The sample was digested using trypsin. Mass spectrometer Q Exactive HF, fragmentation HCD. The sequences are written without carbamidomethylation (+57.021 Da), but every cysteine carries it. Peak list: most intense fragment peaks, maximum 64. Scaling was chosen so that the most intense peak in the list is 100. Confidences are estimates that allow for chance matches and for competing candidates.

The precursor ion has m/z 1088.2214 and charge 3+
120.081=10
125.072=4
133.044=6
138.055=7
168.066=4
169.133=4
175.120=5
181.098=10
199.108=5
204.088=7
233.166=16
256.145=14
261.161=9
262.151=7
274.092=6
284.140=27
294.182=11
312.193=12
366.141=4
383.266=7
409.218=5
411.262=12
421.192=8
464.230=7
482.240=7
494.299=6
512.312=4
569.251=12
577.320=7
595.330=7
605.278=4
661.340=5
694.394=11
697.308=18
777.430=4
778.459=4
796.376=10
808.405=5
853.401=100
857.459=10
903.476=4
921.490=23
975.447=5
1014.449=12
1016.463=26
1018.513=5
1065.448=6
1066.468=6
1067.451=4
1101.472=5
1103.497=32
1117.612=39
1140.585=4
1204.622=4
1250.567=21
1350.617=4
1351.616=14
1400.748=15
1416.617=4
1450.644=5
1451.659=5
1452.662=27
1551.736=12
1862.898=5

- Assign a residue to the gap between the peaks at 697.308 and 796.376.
  The separation is 99.068, consistent with valine (V) at residue mass 99.068.

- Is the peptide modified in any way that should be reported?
  The answer is no.

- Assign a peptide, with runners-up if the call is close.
  FICTTGKLPVPWPTLVTTFSYGVQCFSR (confident)

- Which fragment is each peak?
  120.08 F immonium, 133.04 C(cam) immonium, 175.12 y1, 181.10 int(PT-H2O), 199.11 int(PT), 233.17 a2, 256.15 int(PW-CO), 261.16 b2, 262.15 y2, 284.14 int(PW), 294.18 int(PVP), 312.19 int(PTL), 409.22 y3, 411.26 int(PTLV), 421.19 b3, 482.24 int(PWPT), 512.31 int(PTLVT), 569.25 y4, 595.33 int(PWPTL), 605.28 b5-H2O, 694.39 int(PWPTLV), 697.31 y5, 796.38 y6, 808.41 b7, 853.40 y7, 903.48 b8-H2O, 921.49 b8, 1016.46 y8, 1103.50 y9, 1117.61 b10, 1250.57 y10, 1351.62 y11, 1400.75 b12, 1452.66 y12, 1551.74 y13